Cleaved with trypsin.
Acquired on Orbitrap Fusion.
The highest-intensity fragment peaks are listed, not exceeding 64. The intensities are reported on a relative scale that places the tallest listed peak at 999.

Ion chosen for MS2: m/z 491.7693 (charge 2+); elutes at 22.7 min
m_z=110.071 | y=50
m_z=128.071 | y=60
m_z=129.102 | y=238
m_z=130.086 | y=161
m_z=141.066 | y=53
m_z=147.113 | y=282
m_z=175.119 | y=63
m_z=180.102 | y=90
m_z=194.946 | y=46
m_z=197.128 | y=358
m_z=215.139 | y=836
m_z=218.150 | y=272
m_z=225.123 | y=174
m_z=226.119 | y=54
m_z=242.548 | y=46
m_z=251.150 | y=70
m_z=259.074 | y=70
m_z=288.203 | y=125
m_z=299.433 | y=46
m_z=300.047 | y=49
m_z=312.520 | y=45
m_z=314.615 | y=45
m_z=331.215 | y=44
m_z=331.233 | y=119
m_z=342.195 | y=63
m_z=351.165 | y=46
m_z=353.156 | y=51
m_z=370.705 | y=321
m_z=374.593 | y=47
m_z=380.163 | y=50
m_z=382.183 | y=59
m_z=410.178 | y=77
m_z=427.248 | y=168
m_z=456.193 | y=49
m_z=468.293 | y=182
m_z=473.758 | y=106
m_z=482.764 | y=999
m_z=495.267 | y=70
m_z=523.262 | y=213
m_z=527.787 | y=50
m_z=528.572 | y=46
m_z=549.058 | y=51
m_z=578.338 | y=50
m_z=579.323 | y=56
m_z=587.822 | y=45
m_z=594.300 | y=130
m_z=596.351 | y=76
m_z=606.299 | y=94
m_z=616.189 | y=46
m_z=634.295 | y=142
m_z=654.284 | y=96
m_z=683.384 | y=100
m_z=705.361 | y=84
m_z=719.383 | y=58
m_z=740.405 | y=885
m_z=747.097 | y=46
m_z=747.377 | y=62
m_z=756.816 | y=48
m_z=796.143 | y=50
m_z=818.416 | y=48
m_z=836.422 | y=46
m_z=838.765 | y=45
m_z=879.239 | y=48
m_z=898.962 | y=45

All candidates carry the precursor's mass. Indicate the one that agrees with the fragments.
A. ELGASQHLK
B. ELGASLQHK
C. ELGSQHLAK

C.

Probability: 0.99
Explained peaks: 110.071: imm(H) | 129.102: y1-H2O | 130.086: y1-NH3 | 147.113: y1 | 215.139: a2 | 218.150: y2 | 225.123: b2-H2O | 251.150: internal HL | 331.233: y3 | 342.195: y6++ | 353.156: internal SQH | 370.705: y7++ | 410.178: internal GSQH | 427.248: y8++ | 468.293: y4 | 482.764: p-H2O++ | 579.323: y5-NH3 | 596.351: y5 | 634.295: b6-H2O | 683.384: y6 | 740.405: y7 | 747.377: b7-H2O | 818.416: b8-H2O | 836.422: b8